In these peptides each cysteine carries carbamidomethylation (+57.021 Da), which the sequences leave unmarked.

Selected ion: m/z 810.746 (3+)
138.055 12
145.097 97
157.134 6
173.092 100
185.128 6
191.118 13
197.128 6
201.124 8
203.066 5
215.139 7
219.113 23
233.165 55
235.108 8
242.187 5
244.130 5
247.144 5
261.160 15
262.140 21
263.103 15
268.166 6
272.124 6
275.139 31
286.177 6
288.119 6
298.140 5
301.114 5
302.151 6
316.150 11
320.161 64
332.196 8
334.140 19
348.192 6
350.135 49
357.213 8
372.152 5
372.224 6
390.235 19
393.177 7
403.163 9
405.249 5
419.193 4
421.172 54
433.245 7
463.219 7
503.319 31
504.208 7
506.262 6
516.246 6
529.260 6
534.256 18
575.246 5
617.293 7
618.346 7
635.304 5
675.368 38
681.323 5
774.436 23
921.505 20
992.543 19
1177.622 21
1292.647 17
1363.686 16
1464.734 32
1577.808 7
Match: TAFISDFAITADGQAFVGDIKDK
How sure: 99%
Other candidates: none in contention
Modified residues: none | Formula: C110H168N26O36 | Monoisotopic mass: 2429.2115 Da | Share of listed intensity explained: 89% | Bonds covered: 17 of 22 | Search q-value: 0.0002 | Source protein: Inter-alpha-trypsin inhibitor heavy chain H1 (ITIH1, A0A9L0S1S1) | Location: 93-115 | Taxon: Equus caballus | Precursor neutral mass: 2429.216 Da | Order not shown by the fragments: T1-A2, S5-D6, F7-A8, G13-Q14, D22-K23
Interpreted peaks: 262.140 y2, 390.235 y3, 503.319 y4, 618.346 y5, 675.368 y6, 774.436 y7, 921.505 y8, 992.543 y9, 1177.622 y11, 1292.647 y12, 1363.686 y13, 1464.734 y14, 1577.808 y15, 173.092 b2, 320.161 b3, 433.245 b4, 635.304 b6, 244.130 y2-H2O, 372.224 y3-H2O, 302.151 b3-H2O, 617.293 b6-H2O, 145.097 a2, 405.249 a4, 157.134 int(AI-CO), 185.128 int(AI), 191.118 int(AF-CO), 197.128 int(IT-H2O), 201.124 int(IS), 203.066 int(SD), 215.139 int(IT), 219.113 int(AF), 233.165 int(FI-CO), 235.108 int(DF-CO), 242.187 int(IK), 247.144 int(FV), 261.160 int(FI), 263.103 int(DF), 268.166 int(AIT-H2O), 272.124 int(VGD), 286.177 int(AIT), 288.119 int(TAD), 298.140 int(ISD-H2O), 301.114 int(DGQ), 316.150 int(ISD), 332.196 int(AFI), 334.140 int(DFA), 348.192 int(FIS), 350.135 int(SDF), 357.213 int(DIK), 372.152 int(ADGQ), 419.193 int(FVGD), 421.172 int(SDFA), 463.219 int(FISD)

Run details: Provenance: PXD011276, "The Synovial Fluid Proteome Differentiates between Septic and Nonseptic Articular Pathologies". The material is from Equus caballus. Sample conditions: material: synovial fluid; health: healthy; collection: post mortem, abattoir; extract: ProteoMiner low-abundance protein enrichment, on-bead tryptic digest. The digestion used trypsin. Mass spectrometer: Q Exactive.